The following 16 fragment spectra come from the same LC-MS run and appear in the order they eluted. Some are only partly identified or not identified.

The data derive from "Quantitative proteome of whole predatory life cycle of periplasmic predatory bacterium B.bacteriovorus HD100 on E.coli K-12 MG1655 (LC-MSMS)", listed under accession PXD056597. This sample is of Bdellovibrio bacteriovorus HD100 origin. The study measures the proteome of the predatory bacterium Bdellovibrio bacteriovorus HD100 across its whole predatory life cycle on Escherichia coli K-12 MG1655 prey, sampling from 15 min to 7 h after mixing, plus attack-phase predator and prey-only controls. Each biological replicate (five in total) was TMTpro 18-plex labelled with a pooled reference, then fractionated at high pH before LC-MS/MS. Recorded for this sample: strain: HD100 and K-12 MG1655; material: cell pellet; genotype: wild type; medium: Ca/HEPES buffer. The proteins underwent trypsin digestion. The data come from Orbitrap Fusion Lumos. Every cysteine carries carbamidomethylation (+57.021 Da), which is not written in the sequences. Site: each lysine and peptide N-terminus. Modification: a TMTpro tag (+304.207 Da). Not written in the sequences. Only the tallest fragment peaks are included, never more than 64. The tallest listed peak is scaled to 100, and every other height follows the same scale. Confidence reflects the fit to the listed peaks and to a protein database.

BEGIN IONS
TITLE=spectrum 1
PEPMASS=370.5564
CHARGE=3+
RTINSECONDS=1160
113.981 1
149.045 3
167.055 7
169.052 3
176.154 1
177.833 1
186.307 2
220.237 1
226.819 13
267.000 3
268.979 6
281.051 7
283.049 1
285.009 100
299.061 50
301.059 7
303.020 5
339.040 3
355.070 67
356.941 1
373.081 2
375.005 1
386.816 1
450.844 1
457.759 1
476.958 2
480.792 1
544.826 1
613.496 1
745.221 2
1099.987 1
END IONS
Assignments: no ion series assigned
Likeliest peptide: unassigned

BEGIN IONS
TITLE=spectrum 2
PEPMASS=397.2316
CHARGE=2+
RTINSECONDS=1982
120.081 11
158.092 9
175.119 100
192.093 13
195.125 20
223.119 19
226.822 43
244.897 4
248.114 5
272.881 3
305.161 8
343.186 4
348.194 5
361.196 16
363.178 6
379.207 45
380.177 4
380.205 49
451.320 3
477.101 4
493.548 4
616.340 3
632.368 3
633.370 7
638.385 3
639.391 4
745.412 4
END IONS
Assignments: no ion series assigned
Likeliest peptide: unassigned

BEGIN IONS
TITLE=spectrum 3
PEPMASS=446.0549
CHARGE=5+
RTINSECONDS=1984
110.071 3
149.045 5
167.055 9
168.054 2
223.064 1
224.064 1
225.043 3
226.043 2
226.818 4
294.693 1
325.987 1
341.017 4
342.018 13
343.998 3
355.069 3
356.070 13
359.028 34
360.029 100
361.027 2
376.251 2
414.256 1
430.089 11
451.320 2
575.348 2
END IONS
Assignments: 451.32 is y1 | 294.69 is y2++ | 376.25 is b1 | 575.35 is b3 | 110.07 is immonium H
Likeliest peptide: AAQHDYKTDHK (moderate, 70%)

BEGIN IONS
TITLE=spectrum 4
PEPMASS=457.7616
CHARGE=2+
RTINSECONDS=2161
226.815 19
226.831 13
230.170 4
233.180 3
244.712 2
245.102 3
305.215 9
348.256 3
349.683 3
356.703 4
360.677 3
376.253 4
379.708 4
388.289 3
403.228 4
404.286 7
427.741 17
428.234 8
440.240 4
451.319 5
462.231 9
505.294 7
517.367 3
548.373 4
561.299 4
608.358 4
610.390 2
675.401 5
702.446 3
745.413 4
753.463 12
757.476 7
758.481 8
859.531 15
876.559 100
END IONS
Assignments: no ion series assigned
Likeliest peptide: unidentified

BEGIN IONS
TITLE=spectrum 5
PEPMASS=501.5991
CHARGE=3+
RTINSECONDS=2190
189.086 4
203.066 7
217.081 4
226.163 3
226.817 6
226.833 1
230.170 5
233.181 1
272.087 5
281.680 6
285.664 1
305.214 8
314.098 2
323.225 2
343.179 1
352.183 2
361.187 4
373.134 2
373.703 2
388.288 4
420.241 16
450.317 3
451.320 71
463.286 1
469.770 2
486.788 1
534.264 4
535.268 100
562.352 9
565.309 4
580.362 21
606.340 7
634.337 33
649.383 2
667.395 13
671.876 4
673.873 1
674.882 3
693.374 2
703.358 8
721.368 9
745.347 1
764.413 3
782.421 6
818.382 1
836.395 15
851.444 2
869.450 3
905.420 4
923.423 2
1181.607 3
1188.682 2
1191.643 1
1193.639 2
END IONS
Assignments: no ion series assigned
Likeliest peptide: no reliable match

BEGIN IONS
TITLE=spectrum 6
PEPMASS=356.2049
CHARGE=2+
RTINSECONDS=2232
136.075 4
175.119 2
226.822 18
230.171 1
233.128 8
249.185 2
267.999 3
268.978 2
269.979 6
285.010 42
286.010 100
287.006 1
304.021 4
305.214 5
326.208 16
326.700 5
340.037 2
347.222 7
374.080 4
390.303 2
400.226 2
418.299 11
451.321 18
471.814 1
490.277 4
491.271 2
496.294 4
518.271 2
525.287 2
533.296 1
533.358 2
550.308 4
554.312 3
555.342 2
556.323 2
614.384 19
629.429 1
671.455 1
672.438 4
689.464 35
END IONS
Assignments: no ion series assigned
Likeliest peptide: not identified

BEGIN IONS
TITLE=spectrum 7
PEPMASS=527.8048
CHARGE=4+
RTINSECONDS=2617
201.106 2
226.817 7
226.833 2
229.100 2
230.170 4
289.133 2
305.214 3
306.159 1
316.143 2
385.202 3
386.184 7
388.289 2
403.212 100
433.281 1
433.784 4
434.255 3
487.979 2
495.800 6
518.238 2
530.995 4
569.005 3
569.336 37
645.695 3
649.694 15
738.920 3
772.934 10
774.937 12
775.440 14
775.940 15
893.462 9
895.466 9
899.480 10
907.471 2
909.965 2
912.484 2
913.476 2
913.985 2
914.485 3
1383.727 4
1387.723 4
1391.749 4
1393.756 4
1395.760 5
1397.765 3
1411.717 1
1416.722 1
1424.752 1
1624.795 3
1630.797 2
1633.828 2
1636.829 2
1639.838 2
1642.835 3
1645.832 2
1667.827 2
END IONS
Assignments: 306.16 is y2 | 403.21 is y3 | 518.24 is y4 | 434.26 is b1 | 433.78 is b2++ | 487.98 is b4+++ | 531.00 is b5+++ | 569.34 is b6+++ | 289.13 is y2-NH3 | 385.20 is y3-H2O | 386.18 is y3-NH3 | 201.11 is int. PM-CO | 229.10 is int. PM | 305.21 is cleaved tag
Likeliest peptide: EKYKEDPMR (high, 95%)
Mass error: -0.8 ppm
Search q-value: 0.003

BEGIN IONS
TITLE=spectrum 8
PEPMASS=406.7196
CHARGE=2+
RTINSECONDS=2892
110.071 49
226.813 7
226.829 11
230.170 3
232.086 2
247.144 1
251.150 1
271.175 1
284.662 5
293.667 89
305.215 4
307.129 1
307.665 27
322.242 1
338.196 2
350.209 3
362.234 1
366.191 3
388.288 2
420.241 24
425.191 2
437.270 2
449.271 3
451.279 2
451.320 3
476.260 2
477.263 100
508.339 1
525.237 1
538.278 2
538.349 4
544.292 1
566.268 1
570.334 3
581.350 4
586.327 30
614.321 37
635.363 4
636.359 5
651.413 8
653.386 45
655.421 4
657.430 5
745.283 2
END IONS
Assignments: no ion series assigned
Likeliest peptide: not identified

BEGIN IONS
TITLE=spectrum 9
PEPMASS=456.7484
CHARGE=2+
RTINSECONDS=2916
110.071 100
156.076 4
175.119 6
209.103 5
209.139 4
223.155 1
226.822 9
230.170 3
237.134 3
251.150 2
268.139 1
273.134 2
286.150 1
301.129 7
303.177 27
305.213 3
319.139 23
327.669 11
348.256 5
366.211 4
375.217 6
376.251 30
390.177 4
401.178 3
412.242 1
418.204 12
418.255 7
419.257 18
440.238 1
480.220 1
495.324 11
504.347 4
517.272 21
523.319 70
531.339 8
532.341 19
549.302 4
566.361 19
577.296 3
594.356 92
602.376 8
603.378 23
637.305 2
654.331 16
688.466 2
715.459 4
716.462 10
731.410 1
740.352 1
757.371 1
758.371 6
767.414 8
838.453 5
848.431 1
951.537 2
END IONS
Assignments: no ion series assigned
Likeliest peptide: unassigned

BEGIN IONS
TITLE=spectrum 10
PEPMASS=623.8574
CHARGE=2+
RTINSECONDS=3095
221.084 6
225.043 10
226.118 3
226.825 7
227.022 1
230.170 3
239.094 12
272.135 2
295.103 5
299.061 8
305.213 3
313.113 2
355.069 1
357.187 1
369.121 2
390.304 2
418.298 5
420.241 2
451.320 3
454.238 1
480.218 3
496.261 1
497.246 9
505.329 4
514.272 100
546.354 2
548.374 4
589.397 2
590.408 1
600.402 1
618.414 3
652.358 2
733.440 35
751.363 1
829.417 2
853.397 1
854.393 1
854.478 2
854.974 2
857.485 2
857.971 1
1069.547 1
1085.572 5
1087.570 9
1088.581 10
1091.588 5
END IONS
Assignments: 514.27 is y4 | 829.42 is y7 | 418.30 is b1 | 505.33 is b2 | 618.41 is b3 | 733.44 is b4 | 272.14 is y2-NH3 | 496.26 is y4-H2O | 497.25 is y4-NH3 | 600.40 is b3-H2O | 390.30 is a1 | 226.12 is int. PQ | 305.21 is cleaved tag
Likeliest peptide: LSIDPQNR (low, 60%)

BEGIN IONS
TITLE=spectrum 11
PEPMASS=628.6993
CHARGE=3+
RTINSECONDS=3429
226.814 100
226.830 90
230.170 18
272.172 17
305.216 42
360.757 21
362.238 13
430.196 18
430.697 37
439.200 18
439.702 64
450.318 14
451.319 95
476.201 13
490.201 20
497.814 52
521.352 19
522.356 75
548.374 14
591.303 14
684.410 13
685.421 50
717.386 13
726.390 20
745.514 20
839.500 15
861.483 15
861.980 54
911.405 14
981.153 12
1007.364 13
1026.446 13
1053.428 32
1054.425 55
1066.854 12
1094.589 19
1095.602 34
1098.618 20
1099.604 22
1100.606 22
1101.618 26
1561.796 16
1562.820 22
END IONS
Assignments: no ion series assigned
Likeliest peptide: unidentified

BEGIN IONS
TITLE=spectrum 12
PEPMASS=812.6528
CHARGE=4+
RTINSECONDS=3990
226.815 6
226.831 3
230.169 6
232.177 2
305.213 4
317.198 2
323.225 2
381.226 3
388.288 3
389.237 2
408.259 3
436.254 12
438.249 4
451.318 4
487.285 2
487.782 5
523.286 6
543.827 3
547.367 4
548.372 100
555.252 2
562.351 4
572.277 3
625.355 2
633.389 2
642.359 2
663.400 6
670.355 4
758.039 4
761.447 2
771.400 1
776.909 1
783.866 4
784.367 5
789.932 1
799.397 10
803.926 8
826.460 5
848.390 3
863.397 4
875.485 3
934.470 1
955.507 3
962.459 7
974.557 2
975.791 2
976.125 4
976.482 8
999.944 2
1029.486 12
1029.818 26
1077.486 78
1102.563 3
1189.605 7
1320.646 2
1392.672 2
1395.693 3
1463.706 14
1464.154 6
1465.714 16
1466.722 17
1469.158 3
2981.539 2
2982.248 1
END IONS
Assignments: no ion series assigned
Likeliest peptide: no confident match

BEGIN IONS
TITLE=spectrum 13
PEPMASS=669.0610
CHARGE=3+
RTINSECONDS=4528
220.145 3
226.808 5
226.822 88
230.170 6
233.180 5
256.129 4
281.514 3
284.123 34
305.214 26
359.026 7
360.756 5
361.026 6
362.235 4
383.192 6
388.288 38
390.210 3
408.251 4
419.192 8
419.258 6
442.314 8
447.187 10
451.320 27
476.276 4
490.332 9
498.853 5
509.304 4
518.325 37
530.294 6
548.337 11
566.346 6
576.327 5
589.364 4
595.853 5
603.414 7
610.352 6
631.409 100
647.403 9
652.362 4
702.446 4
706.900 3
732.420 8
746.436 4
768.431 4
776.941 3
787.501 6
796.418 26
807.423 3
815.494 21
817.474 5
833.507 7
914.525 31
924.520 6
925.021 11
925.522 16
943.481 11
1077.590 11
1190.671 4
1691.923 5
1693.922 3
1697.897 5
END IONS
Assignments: no ion series assigned
Likeliest peptide: unidentified

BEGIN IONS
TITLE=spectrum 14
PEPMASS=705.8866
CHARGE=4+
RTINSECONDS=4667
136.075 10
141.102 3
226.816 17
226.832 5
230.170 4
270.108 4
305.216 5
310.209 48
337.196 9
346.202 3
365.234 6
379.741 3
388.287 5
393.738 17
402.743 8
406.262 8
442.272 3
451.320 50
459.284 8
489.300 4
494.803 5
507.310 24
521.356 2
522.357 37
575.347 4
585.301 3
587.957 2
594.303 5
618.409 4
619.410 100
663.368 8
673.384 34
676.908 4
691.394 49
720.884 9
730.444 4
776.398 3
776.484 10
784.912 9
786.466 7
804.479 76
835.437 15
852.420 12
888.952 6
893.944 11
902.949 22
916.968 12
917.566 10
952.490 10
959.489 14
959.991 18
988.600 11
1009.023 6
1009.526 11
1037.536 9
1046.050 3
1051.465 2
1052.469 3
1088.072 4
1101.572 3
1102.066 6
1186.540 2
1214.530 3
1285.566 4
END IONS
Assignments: no ion series assigned
Likeliest peptide: unassigned

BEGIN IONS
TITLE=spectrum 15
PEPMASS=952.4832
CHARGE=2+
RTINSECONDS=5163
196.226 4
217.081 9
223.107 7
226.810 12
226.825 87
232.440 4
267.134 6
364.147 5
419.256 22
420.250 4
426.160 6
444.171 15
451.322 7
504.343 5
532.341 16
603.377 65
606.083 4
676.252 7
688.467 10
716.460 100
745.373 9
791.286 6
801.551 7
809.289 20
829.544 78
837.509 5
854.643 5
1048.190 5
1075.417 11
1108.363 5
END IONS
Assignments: no ion series assigned
Likeliest peptide: not identified

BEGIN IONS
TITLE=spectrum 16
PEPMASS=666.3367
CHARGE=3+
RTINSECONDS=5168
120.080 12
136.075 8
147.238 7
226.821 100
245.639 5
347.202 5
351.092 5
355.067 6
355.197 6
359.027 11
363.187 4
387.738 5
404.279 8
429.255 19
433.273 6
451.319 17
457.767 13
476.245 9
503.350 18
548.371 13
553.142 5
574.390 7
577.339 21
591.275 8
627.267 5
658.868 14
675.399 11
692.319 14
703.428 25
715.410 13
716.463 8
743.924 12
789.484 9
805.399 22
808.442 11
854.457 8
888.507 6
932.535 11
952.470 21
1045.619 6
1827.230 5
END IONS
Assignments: no ion series assigned
Likeliest peptide: none found